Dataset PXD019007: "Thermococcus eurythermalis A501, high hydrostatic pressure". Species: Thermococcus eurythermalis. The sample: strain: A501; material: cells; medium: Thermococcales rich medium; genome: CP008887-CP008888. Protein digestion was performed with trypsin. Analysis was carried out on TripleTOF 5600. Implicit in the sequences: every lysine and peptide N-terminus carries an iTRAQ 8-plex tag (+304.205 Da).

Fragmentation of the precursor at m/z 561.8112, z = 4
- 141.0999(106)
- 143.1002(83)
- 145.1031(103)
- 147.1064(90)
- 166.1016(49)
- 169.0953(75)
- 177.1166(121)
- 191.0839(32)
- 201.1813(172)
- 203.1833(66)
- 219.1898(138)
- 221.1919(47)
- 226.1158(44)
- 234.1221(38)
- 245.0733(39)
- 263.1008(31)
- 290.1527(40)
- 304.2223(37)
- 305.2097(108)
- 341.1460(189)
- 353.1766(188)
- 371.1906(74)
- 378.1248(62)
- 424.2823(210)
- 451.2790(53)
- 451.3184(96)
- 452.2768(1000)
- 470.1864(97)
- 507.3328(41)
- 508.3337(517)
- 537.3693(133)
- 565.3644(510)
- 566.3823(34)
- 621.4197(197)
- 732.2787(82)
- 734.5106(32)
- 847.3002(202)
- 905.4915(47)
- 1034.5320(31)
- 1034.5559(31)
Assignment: FIPAGDEFDDVLLGK
Conf.: 99%
Modified residues: only the fixed ones | Explained intensity: 65% | Bonds covered: 8 of 14 | Order not fixed by the main ion series: P3-D6, F8-V11
Fragment matches: [(451.3184, "y_1"), (508.3337, "y_2"), (621.4197, "y_3"), (734.5106, "y_4"), (452.2768, "b_1"), (565.3644, "b_2"), (905.4915, "b_6"), (1034.5559, "b_7"), (424.2823, "a_1"), (537.3693, "a_2"), (141.0999, "internal-PA-CO"), (169.0953, "internal-PA"), (226.1158, "internal-PAG"), (263.1008, "internal-FD"), (341.1460, "internal-PAGD"), (470.1864, "internal-PAGDE"), (305.2097, "tag ion")]